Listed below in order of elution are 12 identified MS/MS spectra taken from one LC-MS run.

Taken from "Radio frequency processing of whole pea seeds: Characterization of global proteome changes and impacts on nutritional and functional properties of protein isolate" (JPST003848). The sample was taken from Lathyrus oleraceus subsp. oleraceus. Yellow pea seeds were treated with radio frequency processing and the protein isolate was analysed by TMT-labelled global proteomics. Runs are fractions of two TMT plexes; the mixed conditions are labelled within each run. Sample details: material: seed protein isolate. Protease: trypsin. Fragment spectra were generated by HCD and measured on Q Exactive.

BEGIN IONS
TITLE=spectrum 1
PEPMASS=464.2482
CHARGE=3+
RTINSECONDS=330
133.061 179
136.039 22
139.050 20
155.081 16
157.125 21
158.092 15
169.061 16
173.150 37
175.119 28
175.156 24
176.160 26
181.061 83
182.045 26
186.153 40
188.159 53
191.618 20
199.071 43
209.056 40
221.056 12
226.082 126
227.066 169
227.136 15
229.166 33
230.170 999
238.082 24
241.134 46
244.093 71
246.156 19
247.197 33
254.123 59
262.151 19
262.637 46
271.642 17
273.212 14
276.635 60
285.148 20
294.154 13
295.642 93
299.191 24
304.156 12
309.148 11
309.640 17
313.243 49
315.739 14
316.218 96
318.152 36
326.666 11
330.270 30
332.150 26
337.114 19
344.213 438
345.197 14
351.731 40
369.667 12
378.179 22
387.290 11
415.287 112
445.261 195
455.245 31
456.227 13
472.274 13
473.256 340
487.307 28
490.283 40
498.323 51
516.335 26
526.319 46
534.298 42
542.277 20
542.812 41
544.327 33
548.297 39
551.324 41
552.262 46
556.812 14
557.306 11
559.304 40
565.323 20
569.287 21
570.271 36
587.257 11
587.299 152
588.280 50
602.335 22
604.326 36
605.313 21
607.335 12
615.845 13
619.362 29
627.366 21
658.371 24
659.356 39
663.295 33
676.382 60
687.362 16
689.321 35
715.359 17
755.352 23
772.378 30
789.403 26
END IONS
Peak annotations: 133.061 is y1, 230.170 is cleaved tag, 244.093 is y2-H2O, 316.218 is a1, 344.213 is b1, 445.261 is a2, 455.245 is b2-H2O, 456.227 is b2-NH3, 473.256 is b2, 526.319 is int. GK(tmt)E-H2O, 544.327 is int. GK(tmt)E, 556.812 is b6-NH3 2+, 559.304 is a3, 565.323 is b6 2+, 569.287 is b3-H2O, 570.271 is b3-NH3, 587.299 is b3, 602.335 is y3-NH3, 619.362 is y3, 658.371 is y4-H2O, 659.356 is y4-NH3, 676.382 is y4, 687.362 is a4, 715.359 is b4, 755.352 is b5-NH3, 772.378 is b5
Ranked matches:
1. (tmt)-NENQGK(tmt)EN (prob. 99%)
Precursor error: -1.9 ppm
Cleavages seen: 7 of 7

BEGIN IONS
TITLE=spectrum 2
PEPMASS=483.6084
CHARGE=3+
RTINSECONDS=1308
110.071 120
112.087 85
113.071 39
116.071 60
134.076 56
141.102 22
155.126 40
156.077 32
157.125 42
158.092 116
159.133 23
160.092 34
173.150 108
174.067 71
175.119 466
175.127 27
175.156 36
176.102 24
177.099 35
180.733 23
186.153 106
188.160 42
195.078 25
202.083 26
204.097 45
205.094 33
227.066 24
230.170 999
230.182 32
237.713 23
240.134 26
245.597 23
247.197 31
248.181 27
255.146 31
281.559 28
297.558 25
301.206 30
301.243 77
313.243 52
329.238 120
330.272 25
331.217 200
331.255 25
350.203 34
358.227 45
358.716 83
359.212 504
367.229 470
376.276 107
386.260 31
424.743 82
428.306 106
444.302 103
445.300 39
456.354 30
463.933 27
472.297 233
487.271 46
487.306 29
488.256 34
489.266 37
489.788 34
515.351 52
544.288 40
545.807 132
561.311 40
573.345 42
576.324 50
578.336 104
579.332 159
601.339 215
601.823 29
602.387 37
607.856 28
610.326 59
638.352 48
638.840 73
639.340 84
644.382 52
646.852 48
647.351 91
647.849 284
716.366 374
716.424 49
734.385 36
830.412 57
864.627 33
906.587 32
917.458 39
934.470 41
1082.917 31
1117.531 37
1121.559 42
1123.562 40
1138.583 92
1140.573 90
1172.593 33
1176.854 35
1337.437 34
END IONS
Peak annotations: 112.087 is imm(R-NH3), 158.092 is y1-NH3, 175.119 is y1, 202.083 is int. NS, 230.170 is cleaved tag, 301.206 is y3-H2O 2+, 331.217 is a1, 358.227 is y4-H2O 2+, 358.716 is y4-NH3 2+, 359.212 is b1, 367.229 is y4 2+, 424.743 is y5 2+, 444.302 is a2, 445.300 is int. SK(tmt), 472.297 is b2, 489.266 is y6 2+, 515.351 is y2-NH3, 545.807 is y7 2+, 573.345 is a3, 601.339 is b3, 602.387 is y3-NH3, 716.366 is b4, 716.424 is y4-NH3, 830.412 is b5
Ranked matches:
1. (tmt)-EIEDNSK(tmt)R (prob. 99%)
Precursor error: -0.2 ppm
Cleavages seen: 6 of 7

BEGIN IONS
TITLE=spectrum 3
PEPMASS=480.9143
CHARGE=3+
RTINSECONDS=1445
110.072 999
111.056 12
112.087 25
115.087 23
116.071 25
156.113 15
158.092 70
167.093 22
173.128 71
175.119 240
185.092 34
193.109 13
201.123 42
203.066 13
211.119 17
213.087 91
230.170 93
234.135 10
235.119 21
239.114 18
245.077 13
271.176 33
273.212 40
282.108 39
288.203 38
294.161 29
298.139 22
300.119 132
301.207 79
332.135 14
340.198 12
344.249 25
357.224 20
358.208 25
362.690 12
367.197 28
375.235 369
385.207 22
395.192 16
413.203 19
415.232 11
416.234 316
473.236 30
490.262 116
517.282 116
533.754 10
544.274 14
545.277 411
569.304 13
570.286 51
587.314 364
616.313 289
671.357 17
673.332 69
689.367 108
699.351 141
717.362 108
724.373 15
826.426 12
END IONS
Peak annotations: 110.072 is imm(H), 112.087 is imm(R-NH3), 158.092 is y1-NH3, 173.128 is int. SL-CO, 175.119 is y1, 185.092 is int. PD-CO, 201.123 is int. SL, 203.066 is int. DS, 211.119 is int. TH-CO, 213.087 is int. PD, 230.170 is cleaved tag, 235.119 is int. HP, 239.114 is int. TH, 245.077 is int. DE, 271.176 is y2-NH3, 273.212 is a1, 282.108 is int. PDS-H2O, 288.203 is y2, 294.161 is y5 2+, 300.119 is int. PDS, 301.207 is b1, 357.224 is y3-H2O, 358.208 is y3-NH3, 362.690 is y6 2+, 375.235 is y3, 413.203 is int. PDSL, 416.234 is b2, 473.236 is y4-NH3, 490.262 is y4, 517.282 is a3, 533.754 is b8 2+, 545.277 is b3, 569.304 is y5-H2O, 570.286 is y5-NH3, 587.314 is y5, 616.313 is b4, 689.367 is a5, 699.351 is b5-H2O, 717.362 is b5, 724.373 is y6
Ranked matches:
1. (tmt)-ADEATHPDSLR (prob. 99%)
Precursor error: +0.2 ppm
Cleavages seen: 10 of 10
From protein: Probable aquaporin TIP-type (KIW84_013311, A0A9D5GXV7)
Organism: Pisum sativum

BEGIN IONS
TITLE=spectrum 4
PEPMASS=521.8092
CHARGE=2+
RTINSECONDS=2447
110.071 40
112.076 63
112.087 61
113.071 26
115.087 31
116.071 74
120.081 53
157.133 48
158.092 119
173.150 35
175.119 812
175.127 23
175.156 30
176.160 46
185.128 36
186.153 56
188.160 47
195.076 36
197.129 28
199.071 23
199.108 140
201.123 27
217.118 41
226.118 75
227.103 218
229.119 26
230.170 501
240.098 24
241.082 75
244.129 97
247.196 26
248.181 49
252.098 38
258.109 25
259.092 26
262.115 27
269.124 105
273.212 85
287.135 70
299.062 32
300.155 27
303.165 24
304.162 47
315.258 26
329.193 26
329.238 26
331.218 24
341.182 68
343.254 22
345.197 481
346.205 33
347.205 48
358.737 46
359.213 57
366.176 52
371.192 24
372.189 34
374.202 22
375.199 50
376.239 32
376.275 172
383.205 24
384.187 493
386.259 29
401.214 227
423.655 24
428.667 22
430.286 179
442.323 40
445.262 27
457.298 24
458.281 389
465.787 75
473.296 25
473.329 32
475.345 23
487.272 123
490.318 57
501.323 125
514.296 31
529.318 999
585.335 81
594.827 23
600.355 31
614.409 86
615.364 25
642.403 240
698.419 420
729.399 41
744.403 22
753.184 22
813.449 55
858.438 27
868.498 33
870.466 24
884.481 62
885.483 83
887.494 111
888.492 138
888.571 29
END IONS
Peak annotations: 112.087 is imm(R-NH3), 157.133 is int. IA-CO, 158.092 is y1-NH3, 175.119 is y1, 185.128 is int. IA, 199.108 is int. PE-CO, 227.103 is int. PE, 230.170 is cleaved tag, 287.135 is y2-NH3, 304.162 is y2, 345.197 is b1, 383.205 is y3-H2O, 384.187 is y3-NH3, 401.214 is y3, 430.286 is a2, 458.281 is b2, 501.323 is a3, 514.296 is y4, 529.318 is b3, 585.335 is y5, 614.409 is a4, 642.403 is b4, 698.419 is y6, 868.498 is b6
Ranked matches:
1. (tmt)-DIAIPER (prob. 99%)
Precursor error: +1.6 ppm
Cleavages seen: 6 of 6
From protein: Alpha-galactosidase (KIW84_071543, A0A9D4ZT98)
Organism: Pisum sativum

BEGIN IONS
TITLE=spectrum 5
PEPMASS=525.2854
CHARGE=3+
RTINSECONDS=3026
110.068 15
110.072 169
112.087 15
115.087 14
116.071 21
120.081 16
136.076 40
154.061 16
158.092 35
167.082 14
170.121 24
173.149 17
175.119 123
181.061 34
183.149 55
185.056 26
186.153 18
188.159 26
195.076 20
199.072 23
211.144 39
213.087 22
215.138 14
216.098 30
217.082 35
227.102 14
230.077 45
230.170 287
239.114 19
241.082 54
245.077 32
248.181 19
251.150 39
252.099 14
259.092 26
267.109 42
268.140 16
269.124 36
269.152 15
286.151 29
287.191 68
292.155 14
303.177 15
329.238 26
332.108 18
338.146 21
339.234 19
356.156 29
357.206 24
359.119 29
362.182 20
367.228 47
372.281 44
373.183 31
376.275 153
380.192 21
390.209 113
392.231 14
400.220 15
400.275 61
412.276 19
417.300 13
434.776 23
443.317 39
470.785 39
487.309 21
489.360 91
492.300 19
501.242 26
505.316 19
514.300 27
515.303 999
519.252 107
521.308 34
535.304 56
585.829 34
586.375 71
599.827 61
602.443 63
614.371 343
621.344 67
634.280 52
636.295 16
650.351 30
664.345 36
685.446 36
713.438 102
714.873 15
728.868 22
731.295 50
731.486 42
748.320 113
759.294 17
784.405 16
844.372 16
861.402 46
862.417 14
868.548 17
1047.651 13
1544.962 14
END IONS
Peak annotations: 112.087 is imm(R-NH3), 158.092 is y1-NH3, 175.119 is y1, 199.072 is int. ES-H2O, 216.098 is int. SQ, 217.082 is int. ES, 230.077 is int. ND, 230.170 is cleaved tag, 245.077 is int. DE, 286.151 is y2-NH3, 287.191 is b1, 303.177 is y2, 332.108 is int. DES, 359.119 is int. NDE, 372.281 is a2, 373.183 is y3-NH3, 390.209 is y3, 400.275 is b2, 487.309 is a3, 501.242 is y4-H2O, 515.303 is b3, 519.252 is y4, 586.375 is a4, 614.371 is b4, 634.280 is y5, 685.446 is a5, 713.438 is b5, 731.295 is y6-NH3, 748.320 is y6, 844.372 is y7-NH3, 861.402 is y7
Ranked matches:
1. (tmt)-GIDVVLNDESQR (prob. 99%)
Precursor error: +2.1 ppm
Cleavages seen: 11 of 11
From protein: Ig-like domain-containing protein (KIW84_077127, A0A9D4VYB9)
Organism: Pisum sativum

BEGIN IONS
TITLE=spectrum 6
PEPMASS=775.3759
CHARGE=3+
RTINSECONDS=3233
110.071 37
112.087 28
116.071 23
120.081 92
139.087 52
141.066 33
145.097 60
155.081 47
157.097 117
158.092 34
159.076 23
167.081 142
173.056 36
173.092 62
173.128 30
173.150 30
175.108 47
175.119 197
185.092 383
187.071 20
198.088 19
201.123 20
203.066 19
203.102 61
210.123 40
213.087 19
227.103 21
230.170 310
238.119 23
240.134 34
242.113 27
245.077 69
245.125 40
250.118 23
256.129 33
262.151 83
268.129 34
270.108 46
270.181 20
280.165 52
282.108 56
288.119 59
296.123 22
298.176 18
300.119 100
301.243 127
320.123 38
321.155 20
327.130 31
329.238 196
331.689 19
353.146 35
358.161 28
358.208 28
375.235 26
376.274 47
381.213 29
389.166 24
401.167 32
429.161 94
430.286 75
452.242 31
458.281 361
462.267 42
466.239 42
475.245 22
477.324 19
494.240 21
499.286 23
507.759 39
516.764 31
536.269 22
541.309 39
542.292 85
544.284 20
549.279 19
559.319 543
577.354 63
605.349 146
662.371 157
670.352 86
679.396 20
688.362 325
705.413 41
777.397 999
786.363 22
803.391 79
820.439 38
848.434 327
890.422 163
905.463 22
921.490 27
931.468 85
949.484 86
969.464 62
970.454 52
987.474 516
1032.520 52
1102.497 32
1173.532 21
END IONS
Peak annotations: 112.087 is imm(R-NH3), 120.081 is imm(F), 145.097 is int. AT-CO, 155.081 is int. AT-H2O, 157.097 is int. PS-CO, 158.092 is y1-NH3, 159.076 is int. DA-CO, 167.081 is int. PS-H2O, 173.056 is int. GD, 173.092 is int. AT, 173.128 is int. SI-CO, 175.108 is int. TT-CO, 175.119 is y1, 185.092 is int. PS, 187.071 is int. DA, 201.123 is int. SI, 203.066 is int. SD, 203.102 is int. TT, 213.087 is int. DP, 227.103 is int. EP, 230.170 is cleaved tag, 245.077 is int. DE, 245.125 is y2-NH3, 262.151 is y2, 270.108 is int. DAT-H2O, 280.165 is y5 2+, 282.108 is int. DPS-H2O, 288.119 is int. DAT, 298.176 is int. PSI, 300.119 is int. DPS, 301.243 is a1, 320.123 is int. FGD, 329.238 is b1, 358.208 is y3-NH3, 375.235 is y3, 389.166 is int. DATT, 429.161 is int. PSDE, 430.286 is a2, 458.281 is b2, 462.267 is y4, 494.240 is y9 2+, 541.309 is y5-H2O, 542.292 is y5-NH3, 559.319 is y5, 577.354 is a3, 605.349 is b3, 662.371 is b4, 670.352 is y6-H2O, 688.362 is y6, 777.397 is b5, 786.363 is y7-NH3, 803.391 is y7, 820.439 is a6, 848.434 is b6, 890.422 is y8, 921.490 is a7, 931.468 is b7-H2O, 949.484 is b7, 969.464 is y9-H2O, 970.454 is y9-NH3, 987.474 is y9, 1032.520 is b8-H2O, 1102.497 is y10, 1173.532 is y11
Ranked matches:
1. (tmt)-VEFGDATTTADPSDEPSISR (prob. 99%)
Precursor error: +1.7 ppm
Cleavages seen: 18 of 19
From protein: Pyrophosphate--fructose 6-phosphate 1-phosphotransferase subunit alpha (PFP-ALPHA, A0A9D4WAF6)
Organism: Pisum sativum

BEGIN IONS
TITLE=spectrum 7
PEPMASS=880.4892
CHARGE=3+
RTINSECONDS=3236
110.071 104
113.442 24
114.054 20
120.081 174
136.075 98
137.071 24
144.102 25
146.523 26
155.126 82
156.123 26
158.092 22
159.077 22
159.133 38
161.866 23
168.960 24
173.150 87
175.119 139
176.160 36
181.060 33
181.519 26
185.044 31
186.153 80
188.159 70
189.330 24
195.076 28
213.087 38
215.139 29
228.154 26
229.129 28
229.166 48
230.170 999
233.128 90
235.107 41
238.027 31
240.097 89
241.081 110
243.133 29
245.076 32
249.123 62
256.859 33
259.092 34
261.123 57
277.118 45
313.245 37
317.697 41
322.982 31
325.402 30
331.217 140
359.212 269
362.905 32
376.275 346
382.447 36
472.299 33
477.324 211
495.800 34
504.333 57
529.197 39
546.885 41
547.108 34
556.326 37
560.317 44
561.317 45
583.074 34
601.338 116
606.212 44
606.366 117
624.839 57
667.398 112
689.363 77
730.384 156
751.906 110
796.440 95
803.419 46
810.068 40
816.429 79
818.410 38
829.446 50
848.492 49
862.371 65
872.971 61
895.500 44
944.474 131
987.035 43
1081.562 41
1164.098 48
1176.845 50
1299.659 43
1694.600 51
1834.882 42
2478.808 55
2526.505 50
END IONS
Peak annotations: 136.075 is imm(Y), 230.170 is cleaved tag, 331.217 is a1, 359.212 is b1, 376.275 is y1, 472.299 is b2, 495.800 is y6-H2O 2+, 504.333 is y2, 560.317 is y7-H2O 2+, 601.338 is b3, 667.398 is y3, 730.384 is b4, 751.906 is b9 2+, 796.440 is y4, 816.429 is b10 2+, 829.446 is b5, 848.492 is y10 2+, 872.971 is b11 2+, 895.500 is y5, 944.474 is b6, 987.035 is b13 2+
Ranked matches:
1. (tmt)-ELEEVDSNK(tmt)ELVEYQK(tmt) (prob. 99%)
Precursor error: +5.6 ppm
Cleavages seen: 13 of 15
From protein: Stress-response A/B barrel domain-containing protein (KIW84_040625, A0A9D4X7K7)
Organism: Pisum sativum

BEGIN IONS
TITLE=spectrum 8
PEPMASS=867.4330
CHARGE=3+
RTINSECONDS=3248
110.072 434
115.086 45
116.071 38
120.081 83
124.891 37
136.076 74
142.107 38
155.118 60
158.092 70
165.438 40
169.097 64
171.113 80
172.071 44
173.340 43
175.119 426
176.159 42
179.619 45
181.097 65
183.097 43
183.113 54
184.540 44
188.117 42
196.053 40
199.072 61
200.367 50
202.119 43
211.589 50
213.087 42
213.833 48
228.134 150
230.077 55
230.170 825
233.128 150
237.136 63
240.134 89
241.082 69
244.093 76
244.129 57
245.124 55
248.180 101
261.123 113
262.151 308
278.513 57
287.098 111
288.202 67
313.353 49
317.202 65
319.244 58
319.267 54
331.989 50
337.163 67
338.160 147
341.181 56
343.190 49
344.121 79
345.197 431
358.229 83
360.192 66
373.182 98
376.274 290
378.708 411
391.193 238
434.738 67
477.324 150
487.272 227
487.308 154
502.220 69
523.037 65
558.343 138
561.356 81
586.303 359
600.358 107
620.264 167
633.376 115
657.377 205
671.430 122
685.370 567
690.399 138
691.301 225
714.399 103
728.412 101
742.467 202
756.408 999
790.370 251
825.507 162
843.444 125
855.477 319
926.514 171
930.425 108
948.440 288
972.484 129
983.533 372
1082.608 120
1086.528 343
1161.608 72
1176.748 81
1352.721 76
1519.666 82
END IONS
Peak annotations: 158.092 is y1-NH3, 171.113 is int. VA, 172.071 is int. GN, 175.119 is y1, 228.134 is int. NL, 230.077 is int. GGD, 230.170 is cleaved tag, 244.129 is int. SGV, 245.124 is y2-NH3, 262.151 is y2, 287.098 is int. DGN, 317.202 is a1, 341.181 is int. PSGV, 344.121 is int. GDGN, 345.197 is b1, 373.182 is y3-H2O, 391.193 is y3, 586.303 is b4, 620.264 is y6, 657.377 is a5, 685.370 is b5, 691.301 is y7, 728.412 is a6, 756.408 is b6, 790.370 is y8, 855.477 is b7, 926.514 is b8, 930.425 is y10-H2O, 948.440 is y10, 983.533 is b9, 1082.608 is b10
Ranked matches:
1. (tmt)-DPSGVAVAGVGGGDGNLGTVAGGDESR (prob. 99%)
Precursor error: +3.6 ppm
Cleavages seen: 15 of 26
From protein: RRM domain-containing protein (KIW84_054736, A0A9D5AHU2)
Organism: Pisum sativum

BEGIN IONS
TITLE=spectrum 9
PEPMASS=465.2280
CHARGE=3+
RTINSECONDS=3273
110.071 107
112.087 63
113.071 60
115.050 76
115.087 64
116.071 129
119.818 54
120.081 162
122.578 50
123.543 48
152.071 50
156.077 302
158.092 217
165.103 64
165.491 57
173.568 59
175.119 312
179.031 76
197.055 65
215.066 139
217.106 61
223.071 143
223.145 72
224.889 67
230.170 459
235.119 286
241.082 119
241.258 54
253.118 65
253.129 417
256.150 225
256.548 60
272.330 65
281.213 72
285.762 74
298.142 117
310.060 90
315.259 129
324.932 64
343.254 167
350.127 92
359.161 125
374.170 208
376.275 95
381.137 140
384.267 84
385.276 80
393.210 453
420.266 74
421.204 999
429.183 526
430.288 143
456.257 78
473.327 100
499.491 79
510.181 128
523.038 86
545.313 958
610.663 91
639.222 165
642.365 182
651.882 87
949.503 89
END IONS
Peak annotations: 112.087 is imm(R-NH3), 158.092 is y1-NH3, 175.119 is y1, 230.170 is cleaved tag, 315.259 is a1, 343.254 is b1, 381.137 is y3, 430.288 is b2, 510.181 is y4, 545.313 is b3, 639.222 is y5, 642.365 is b4
Ranked matches:
1. [+229.1629]-ISDPLEEGC[+45.9877]R (prob. 90%)

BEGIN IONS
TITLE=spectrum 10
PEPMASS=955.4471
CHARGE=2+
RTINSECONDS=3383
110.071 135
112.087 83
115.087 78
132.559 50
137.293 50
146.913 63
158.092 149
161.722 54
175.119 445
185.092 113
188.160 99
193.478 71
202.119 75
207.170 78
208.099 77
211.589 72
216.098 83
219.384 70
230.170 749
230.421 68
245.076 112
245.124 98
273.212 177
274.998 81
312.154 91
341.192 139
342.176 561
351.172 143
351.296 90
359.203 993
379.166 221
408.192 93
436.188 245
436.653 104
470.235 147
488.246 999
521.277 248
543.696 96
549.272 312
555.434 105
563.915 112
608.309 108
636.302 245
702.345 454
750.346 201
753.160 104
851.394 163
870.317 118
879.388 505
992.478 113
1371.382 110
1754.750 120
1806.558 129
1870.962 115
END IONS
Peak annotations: 112.087 is imm(R-NH3), 158.092 is y1-NH3, 175.119 is y1, 185.092 is int. PS, 230.170 is cleaved tag, 245.076 is int. DE, 245.124 is y2-NH3, 341.192 is y3-H2O, 342.176 is y3-NH3, 351.172 is a1, 359.203 is y3, 379.166 is b1, 408.192 is a2, 436.188 is b2, 470.235 is y4-H2O, 488.246 is y4, 521.277 is a3, 549.272 is b3, 608.309 is a4, 636.302 is b4, 702.345 is y6, 750.346 is b5, 851.394 is a6, 879.388 is b6, 992.478 is b7
Ranked matches:
1. [+229.1629]-C[+45.9877]GLSNEITDVDEPSR (prob. 90%)
From protein: Glucosidase 2 subunit beta (KIW84_073428, A0A9D4VNM4)
Organism: Pisum sativum

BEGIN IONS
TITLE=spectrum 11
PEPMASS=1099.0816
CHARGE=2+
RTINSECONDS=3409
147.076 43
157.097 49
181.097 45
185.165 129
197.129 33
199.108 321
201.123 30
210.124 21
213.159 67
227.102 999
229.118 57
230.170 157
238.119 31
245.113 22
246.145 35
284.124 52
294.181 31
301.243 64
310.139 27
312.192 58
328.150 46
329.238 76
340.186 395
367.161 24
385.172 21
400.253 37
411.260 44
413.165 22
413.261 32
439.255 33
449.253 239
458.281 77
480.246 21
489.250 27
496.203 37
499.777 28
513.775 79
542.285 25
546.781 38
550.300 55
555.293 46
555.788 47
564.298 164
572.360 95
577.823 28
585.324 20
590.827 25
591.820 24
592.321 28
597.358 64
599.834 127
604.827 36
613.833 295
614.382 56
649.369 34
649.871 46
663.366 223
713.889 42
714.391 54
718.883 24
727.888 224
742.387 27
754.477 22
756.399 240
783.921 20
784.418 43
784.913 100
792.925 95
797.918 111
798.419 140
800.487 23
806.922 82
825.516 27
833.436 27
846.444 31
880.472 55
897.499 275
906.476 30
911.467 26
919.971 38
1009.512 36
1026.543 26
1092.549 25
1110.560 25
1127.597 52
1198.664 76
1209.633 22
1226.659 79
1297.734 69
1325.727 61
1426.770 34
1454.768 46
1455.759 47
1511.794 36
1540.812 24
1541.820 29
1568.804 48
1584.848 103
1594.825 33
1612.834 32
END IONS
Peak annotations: 147.076 is y2, 230.170 is cleaved tag, 246.145 is y3, 284.124 is int. PAD, 301.243 is a1, 310.139 is int. TPE-H2O, 328.150 is int. TPE, 329.238 is b1, 340.186 is int. PEI, 385.172 is int. EGTP, 413.165 is int. PADE, 439.255 is int. PEIV, 458.281 is b2, 585.324 is y6, 597.358 is b3-NH3, 604.827 is b9-H2O 2+, 613.833 is b9 2+, 614.382 is b3, 663.366 is b10 2+, 718.883 is b11-H2O 2+, 727.888 is b11 2+, 756.399 is b12 2+, 797.918 is b13-H2O 2+, 798.419 is b13-H2O 2+ 13C, 806.922 is b13 2+, 846.444 is b14-H2O 2+, 880.472 is b6-NH3, 897.499 is b6, 919.971 is b15 2+, 1009.512 is b7-NH3, 1026.543 is b7, 1110.560 is b8-NH3, 1127.597 is b8, 1198.664 is a9, 1209.633 is b9-NH3, 1226.659 is b9, 1297.734 is a10, 1325.727 is b10, 1426.770 is a11, 1454.768 is b11, 1455.759 is b11 13C, 1511.794 is b12, 1584.848 is a13, 1594.825 is b13-H2O, 1612.834 is b13
Ranked matches:
1. (tmt)-VERPADETVVEGTPEIVGA (prob. 99%)
Precursor error: +0.4 ppm
Cleavages seen: 14 of 18
From protein: Small ribosomal subunit protein eS1 (KIW84_046421, A0A9D5AY71)
Organism: Pisum sativum

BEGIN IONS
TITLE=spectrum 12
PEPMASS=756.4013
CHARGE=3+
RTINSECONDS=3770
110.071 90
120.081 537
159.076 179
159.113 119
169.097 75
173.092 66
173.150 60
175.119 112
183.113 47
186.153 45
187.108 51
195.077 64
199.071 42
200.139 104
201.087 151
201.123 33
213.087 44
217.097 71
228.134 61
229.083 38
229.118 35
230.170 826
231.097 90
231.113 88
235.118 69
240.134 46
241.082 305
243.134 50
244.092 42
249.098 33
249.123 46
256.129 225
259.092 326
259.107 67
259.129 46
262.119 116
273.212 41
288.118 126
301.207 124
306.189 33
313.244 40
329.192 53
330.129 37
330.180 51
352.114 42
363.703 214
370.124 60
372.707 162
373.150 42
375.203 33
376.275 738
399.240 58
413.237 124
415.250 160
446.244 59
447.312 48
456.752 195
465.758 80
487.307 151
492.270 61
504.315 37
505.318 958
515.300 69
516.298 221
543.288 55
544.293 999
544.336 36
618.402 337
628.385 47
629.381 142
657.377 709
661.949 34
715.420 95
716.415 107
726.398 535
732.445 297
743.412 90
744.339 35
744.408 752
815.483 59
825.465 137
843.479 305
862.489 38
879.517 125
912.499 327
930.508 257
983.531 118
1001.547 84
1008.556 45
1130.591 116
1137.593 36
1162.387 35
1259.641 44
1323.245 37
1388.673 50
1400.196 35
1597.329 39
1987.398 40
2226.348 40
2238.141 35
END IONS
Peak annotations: 120.081 is imm(F), 159.076 is int. SA, 159.113 is int. SV-CO, 169.097 is int. SV-H2O, 173.092 is int. AE-CO, 183.113 is int. IS-H2O, 187.108 is int. SV, 200.139 is int. NI-CO, 201.087 is int. AE, 201.123 is int. IS, 228.134 is int. NI, 230.170 is cleaved tag, 231.097 is int. EE-CO, 241.082 is int. EE-H2O, 243.134 is int. EI, 244.092 is int. NE, 259.092 is int. EE, 262.119 is int. FN, 273.212 is a1, 288.118 is int. SAE, 301.207 is b1, 330.129 is int. AEE, 375.203 is int. FNI, 376.275 is y1, 415.250 is b2, 487.307 is y2-H2O, 505.318 is y2, 516.298 is a3, 544.293 is b3, 618.402 is y3, 629.381 is a4, 657.377 is b4, 715.420 is y4-NH3, 716.415 is a5, 726.398 is b5-H2O, 732.445 is y4, 744.408 is b5, 815.483 is a6, 825.465 is b6-H2O, 843.479 is b6, 862.489 is y5-NH3, 879.517 is y5, 912.499 is b7-H2O, 930.508 is b7, 983.531 is b8-H2O, 1001.547 is b8, 1008.556 is y6, 1130.591 is b9, 1137.593 is y7, 1259.641 is b10, 1388.673 is b11
Ranked matches:
1. (tmt)-ANEISVSAEEEFNIEK(tmt) (prob. 99%)
Precursor error: +3.8 ppm
Cleavages seen: 15 of 15
From protein: V-type proton ATPase subunit E1 (KIW84_025396, A0A9D5B8X4)
Organism: Pisum sativum